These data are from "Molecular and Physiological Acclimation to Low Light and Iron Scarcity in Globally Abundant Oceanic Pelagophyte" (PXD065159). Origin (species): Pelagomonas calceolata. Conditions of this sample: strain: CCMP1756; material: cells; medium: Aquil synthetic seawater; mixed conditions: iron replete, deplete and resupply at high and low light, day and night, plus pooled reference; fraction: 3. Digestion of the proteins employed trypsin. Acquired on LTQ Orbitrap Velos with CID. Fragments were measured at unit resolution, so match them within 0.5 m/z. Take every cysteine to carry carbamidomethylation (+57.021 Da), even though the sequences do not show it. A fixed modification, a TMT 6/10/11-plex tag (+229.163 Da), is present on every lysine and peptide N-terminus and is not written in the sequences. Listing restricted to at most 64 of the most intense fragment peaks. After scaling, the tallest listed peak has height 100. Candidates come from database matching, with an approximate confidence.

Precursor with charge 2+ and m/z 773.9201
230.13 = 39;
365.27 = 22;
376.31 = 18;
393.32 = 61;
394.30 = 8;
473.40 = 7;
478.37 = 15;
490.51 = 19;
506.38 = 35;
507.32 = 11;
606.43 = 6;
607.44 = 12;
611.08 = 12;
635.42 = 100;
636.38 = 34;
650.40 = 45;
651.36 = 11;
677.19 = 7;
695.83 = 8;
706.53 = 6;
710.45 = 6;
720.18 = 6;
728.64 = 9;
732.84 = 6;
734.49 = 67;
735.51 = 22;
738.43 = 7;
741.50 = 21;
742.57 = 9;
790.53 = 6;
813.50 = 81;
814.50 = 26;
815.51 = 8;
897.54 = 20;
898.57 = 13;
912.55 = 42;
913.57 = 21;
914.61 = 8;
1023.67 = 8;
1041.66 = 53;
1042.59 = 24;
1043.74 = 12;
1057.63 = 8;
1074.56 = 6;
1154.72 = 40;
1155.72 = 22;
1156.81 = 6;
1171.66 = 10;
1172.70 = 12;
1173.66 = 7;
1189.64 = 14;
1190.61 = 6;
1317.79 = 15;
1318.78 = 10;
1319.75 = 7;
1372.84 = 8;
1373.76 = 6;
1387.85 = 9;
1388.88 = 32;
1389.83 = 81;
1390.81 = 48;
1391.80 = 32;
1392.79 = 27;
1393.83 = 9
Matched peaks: y1 (376.31); y2 (490.51); y3 (650.40); y4 (813.50); y5 (912.55); y6 (1041.66); y7 (1154.72); b1 (393.32); b2 (506.38); b3 (635.42); b4 (734.49); b5 (897.54); b6 (1057.63); b7 (1171.66); y2-17 (473.40); y6-18 (1023.67); a1 (365.27); a2 (478.37); a3 (607.44); a4 (706.53); b1+i (394.30); b2+i (507.32); b3+i (636.38); y3+i (651.36); b4+i (735.51); y4+i (814.50); b5+i (898.57); y5+i (913.57); y6+i (1042.59); y7+i (1155.72)
What it could be: {"YIEVYCNK": "99%"}
Modified residues: only the fixed ones | Formula: C65[13C]8H113N13[15N]2O19S | Calculated mass: 1545.8267 Da | Precursor mass error: -0.7 ppm | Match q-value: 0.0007 | Protein match: Clathrin heavy chain (PECAL_2P25400, A0A8J2SD23) | Position in protein: 806-813 | Protein's organism: Pelagomonas calceolata | Observed mass: 1545.826 Da | Residues whose order the peaks leave open: none